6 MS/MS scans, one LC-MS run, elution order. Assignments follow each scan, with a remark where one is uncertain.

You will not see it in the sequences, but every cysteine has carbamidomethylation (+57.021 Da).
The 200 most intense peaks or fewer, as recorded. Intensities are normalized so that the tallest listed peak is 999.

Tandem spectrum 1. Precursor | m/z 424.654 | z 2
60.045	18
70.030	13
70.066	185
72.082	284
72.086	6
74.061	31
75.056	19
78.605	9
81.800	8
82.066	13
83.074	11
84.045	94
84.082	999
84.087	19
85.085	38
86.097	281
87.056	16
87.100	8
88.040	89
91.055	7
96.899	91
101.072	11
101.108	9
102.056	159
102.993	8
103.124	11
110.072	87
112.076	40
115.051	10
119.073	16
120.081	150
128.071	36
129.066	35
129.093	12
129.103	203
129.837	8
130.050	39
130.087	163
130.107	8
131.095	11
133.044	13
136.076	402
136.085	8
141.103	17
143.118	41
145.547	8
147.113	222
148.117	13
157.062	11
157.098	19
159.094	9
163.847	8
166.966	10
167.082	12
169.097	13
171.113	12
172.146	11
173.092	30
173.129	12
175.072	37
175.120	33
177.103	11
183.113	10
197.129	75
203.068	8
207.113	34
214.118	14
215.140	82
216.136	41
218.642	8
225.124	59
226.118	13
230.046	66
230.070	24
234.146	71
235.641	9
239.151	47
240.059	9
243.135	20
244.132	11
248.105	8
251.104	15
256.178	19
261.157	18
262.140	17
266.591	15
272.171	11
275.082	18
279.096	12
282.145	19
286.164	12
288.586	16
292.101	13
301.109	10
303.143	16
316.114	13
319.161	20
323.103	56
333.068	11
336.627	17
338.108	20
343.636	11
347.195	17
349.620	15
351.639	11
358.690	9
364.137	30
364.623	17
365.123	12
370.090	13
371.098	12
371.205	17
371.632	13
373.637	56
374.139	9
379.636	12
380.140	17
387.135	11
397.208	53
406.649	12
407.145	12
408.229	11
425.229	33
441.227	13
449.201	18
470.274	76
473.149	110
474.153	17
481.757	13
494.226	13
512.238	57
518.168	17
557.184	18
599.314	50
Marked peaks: none made
Candidate peptides: unknown

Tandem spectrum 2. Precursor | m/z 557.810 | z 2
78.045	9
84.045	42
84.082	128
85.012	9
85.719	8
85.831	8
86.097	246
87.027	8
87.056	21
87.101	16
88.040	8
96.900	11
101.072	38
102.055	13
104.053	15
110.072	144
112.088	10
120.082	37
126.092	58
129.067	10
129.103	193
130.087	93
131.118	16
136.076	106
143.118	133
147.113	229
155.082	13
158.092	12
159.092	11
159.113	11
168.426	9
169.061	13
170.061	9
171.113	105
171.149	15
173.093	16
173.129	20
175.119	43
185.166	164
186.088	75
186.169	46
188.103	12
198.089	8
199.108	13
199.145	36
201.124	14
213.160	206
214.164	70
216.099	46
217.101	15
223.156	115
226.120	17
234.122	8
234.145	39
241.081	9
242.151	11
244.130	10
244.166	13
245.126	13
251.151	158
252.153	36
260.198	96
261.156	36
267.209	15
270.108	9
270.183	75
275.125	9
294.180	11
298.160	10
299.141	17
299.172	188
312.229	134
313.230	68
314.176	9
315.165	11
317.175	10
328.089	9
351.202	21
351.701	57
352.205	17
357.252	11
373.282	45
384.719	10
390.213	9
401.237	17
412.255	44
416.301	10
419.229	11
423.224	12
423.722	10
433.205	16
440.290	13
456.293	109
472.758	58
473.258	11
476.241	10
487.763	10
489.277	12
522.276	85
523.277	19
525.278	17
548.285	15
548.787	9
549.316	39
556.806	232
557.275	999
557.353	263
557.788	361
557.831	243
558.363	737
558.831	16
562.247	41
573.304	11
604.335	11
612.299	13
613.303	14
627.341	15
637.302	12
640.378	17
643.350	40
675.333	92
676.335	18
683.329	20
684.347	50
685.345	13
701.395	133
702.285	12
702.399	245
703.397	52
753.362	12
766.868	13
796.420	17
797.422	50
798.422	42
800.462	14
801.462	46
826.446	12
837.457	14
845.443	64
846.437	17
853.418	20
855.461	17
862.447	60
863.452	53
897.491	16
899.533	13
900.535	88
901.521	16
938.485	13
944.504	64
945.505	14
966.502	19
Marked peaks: none made
Candidate peptides: no peptide assigned

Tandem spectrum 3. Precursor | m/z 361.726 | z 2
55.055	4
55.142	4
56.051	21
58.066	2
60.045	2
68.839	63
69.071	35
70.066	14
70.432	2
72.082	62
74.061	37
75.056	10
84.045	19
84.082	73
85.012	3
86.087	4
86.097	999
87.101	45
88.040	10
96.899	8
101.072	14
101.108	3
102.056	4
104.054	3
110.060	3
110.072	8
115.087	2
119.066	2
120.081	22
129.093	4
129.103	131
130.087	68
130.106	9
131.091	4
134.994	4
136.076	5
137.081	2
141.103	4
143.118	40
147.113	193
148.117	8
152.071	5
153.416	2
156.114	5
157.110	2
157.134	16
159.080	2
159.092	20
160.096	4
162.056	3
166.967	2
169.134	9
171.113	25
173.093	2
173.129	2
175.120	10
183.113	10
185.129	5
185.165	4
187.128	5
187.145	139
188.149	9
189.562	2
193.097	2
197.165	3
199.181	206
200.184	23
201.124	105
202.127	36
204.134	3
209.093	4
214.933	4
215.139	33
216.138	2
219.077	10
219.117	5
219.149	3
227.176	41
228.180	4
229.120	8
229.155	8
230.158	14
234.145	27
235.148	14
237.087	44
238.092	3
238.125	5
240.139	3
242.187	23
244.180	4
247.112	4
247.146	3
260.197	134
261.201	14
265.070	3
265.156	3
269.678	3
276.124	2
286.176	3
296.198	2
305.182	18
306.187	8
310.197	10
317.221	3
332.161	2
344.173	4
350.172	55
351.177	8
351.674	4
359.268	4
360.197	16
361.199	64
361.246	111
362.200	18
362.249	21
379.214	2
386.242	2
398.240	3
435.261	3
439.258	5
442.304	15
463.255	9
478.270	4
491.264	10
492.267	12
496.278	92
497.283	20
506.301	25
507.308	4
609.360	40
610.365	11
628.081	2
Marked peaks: none made
Candidate peptides: none found

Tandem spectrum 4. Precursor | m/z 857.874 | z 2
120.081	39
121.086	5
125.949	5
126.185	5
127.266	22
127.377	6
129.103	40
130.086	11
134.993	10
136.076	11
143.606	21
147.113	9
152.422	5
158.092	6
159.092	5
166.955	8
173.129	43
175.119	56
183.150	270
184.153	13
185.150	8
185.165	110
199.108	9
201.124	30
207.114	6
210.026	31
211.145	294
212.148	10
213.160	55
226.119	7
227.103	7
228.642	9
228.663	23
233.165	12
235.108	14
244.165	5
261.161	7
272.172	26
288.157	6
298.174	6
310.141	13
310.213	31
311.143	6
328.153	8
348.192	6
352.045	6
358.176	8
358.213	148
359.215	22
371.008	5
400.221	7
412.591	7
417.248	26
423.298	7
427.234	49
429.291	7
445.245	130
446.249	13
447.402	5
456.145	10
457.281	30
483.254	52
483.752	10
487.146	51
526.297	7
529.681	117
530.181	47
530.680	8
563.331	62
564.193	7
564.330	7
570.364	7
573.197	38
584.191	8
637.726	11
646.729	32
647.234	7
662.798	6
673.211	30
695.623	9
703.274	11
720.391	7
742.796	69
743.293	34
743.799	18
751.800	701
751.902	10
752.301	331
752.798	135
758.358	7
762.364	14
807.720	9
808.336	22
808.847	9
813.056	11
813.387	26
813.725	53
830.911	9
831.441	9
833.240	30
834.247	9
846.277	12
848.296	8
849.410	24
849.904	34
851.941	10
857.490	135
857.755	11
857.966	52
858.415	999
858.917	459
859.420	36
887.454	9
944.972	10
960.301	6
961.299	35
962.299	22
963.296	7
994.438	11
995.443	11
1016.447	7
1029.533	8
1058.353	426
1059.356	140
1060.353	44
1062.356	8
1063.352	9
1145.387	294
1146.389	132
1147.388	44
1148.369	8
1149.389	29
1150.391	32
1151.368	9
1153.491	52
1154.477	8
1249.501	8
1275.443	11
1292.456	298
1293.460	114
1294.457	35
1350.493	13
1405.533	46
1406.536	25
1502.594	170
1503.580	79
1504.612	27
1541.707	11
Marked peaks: none made
Candidate peptides: unidentified

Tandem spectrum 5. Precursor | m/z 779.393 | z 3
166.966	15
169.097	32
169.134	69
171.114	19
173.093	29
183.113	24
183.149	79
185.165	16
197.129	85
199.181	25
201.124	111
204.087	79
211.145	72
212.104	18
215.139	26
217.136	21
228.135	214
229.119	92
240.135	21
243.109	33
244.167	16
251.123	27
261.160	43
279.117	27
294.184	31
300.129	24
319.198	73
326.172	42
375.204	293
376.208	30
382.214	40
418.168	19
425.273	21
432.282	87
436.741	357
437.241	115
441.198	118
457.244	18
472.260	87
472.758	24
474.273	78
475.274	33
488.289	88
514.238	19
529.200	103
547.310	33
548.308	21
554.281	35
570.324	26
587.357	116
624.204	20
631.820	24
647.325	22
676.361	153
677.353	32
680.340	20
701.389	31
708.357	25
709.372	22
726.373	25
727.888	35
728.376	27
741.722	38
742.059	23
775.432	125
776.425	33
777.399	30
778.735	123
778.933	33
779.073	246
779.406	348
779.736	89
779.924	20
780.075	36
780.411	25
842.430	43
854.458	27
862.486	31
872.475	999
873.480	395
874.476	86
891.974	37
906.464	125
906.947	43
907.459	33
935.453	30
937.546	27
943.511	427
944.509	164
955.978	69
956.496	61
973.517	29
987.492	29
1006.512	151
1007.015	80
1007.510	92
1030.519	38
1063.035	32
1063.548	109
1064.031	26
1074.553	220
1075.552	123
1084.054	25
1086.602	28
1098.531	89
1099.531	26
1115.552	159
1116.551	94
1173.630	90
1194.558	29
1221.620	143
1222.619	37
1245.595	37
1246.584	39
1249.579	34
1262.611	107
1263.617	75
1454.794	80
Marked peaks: none made
Candidate peptides: not identified

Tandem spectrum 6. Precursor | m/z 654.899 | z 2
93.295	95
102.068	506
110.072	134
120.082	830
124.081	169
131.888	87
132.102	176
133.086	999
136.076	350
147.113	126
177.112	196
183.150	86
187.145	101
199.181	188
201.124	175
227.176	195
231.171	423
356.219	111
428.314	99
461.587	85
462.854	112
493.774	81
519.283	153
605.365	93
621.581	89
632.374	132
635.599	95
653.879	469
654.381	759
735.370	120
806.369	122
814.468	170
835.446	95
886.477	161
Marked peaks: 132.102 is y1 +L; 231.171 is y2 +V; 227.176 is b2 +LL; 356.219 is b3 +E; 519.283 is b4 +Y; 632.374 is b5 +I; 814.468 is b7-H2O; 199.181 is a2; 201.124 is int(LS); 120.082 is immonium F; 136.076 is immonium Y
Candidate peptides:
  LLEYILSFVVL (80%)

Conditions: Species: Mus musculus. The sample: material: primary hepatocytes; genotype: liver-specific Cluh knockout. Enzyme used for proteolysis: trypsin. Instrument: Q Exactive; fragmentation: HCD.